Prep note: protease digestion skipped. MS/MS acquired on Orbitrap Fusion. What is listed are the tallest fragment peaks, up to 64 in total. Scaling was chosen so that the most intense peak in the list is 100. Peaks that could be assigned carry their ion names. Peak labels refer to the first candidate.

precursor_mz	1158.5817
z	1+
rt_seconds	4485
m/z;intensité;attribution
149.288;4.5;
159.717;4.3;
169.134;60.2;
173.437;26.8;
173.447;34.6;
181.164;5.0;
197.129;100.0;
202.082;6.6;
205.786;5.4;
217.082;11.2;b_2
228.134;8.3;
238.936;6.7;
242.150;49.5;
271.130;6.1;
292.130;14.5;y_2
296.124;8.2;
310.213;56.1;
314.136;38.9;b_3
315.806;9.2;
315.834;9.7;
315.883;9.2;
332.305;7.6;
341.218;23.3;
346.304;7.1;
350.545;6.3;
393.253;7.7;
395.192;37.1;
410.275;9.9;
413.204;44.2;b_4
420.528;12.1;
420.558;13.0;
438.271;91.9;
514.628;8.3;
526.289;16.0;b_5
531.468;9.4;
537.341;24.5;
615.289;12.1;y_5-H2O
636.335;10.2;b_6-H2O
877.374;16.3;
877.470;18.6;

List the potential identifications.
  SEPVIQVNSW	99%

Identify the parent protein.
Centrosomal protein of 97 kDa (CEP97, Q8IW35), residues 342 to 351.